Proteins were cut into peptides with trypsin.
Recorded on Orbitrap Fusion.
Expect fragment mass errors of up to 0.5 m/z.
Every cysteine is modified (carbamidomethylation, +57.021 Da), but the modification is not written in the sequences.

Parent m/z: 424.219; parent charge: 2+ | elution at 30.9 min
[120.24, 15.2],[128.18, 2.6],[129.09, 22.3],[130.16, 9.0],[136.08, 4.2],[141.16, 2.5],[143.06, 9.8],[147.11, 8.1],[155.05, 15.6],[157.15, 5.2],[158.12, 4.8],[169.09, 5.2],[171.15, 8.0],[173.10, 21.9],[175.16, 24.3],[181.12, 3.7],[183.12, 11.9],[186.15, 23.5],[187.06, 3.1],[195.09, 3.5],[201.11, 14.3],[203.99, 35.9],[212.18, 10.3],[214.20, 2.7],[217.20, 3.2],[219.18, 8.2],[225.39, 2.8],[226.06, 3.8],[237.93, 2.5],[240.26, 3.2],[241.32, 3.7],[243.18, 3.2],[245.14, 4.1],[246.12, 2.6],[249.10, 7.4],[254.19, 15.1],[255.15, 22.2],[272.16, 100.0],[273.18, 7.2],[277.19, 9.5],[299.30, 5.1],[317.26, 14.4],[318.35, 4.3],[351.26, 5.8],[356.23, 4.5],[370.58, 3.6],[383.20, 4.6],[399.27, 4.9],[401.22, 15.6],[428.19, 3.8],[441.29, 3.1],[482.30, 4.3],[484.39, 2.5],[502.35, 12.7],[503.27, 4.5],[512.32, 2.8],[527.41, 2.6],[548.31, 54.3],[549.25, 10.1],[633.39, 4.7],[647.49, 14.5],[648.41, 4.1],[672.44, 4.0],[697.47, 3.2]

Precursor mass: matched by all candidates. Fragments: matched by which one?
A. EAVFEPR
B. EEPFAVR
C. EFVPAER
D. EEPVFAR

Answer: A
Matching the b and y ions to the spectrum gives 6 for A, 3 for B, 2 for C and 3 for D.

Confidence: secure
Assigned peaks:
272.16: y2+ or a3+
548.31: y4+
175.16: y1+
255.15: y2-NH3+
173.10: a2+
401.22: y3+
120.24: F immonium
254.19: y2-H2O+
647.49: y5+
201.11: b2+
183.12: b2-H2O+
549.25: y4+ 13C
157.15: y1-H2O+
383.20: y3-H2O+
648.41: y5+ 13C